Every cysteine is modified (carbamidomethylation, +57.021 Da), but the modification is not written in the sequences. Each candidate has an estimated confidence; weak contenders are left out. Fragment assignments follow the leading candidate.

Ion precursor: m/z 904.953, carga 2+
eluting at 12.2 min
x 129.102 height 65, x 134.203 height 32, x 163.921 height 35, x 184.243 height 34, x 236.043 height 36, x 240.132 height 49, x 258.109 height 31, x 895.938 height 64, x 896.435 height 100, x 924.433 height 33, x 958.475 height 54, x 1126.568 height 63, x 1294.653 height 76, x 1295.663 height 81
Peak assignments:
* 958.475 = y10
* 1126.568 = y12 +PA
* 1294.653 = y14 +PA
* 258.109 = b2 +QE
* 129.102 = y1-H2O
* 895.938 = prec-H2O++
* 896.435 = prec-NH3++
* 240.132 = APA internal
* 1295.663 = y14 13C
Possible sequences:
  QEEKPAPAPAEGTEAGVK (confidence 60%)
Precursor neutral mass: 1807.891 Da

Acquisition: Origin (species): Aspergillus brasiliensis CBS 101740. The sample: strain: CBS 101740; material: conidia; treatment: pulsed light; dose: 1.24 J/cm2. Protease for the digest: trypsin. Acquired on Q Exactive HF.